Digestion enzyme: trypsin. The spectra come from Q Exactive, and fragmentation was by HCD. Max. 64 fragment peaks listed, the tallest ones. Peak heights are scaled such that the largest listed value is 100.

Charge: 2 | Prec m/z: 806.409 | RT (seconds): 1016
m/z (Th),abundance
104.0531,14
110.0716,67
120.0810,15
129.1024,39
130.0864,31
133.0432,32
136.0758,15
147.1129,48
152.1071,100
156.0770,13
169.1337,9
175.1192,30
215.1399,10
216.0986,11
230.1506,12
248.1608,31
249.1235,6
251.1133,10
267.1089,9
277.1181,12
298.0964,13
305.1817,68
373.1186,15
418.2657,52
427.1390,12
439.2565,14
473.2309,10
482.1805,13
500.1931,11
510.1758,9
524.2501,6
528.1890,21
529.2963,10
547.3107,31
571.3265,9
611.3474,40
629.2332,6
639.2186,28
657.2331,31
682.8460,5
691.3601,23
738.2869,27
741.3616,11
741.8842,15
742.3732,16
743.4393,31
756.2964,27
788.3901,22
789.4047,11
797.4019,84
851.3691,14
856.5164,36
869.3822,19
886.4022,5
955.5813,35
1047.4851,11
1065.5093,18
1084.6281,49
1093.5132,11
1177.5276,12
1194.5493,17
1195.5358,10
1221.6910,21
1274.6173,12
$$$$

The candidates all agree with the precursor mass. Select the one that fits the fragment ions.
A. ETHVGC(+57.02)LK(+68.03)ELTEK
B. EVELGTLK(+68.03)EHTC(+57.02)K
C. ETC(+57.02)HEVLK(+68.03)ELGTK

Select C (ETC(+57.02)HEVLK(+68.03)ELGTK).

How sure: 99%
Matched peaks: {"y1": 147.11, "y2": 248.16, "y3": 305.18, "y4": 418.27, "y5": 547.31, "y6": 743.44, "y7": 856.52, "y8": 955.58, "y9": 1084.63, "y10": 1221.69, "y10^2": 611.35, "y11^2": 691.36, "y12^2": 741.88, "b4": 528.19, "b5": 657.23, "b6": 756.30, "b7": 869.38, "b8": 1065.51, "b9": 1194.55, "y1-H2O": 129.10, "y1-NH3": 130.09, "y2-H2O": 230.15, "y5-H2O": 529.30, "y11-NH3^2": 682.85, "b3-H2O": 373.12, "b4-H2O": 510.18, "b5-H2O": 639.22, "b6-H2O": 738.29, "b7-H2O": 851.37, "b8-H2O": 1047.49, "b8-H2O^2": 524.25, "b9-NH3": 1177.53, "a4": 500.19, "a5": 629.23, "precursor-H2O^2": 797.40, "HE internal": 267.11, "C(+57.02)H internal": 298.10, "C(+57.02)HE internal": 427.14, "LK(+68.03)E internal": 439.26, "imm H": 110.07, "imm C(cam)": 133.04}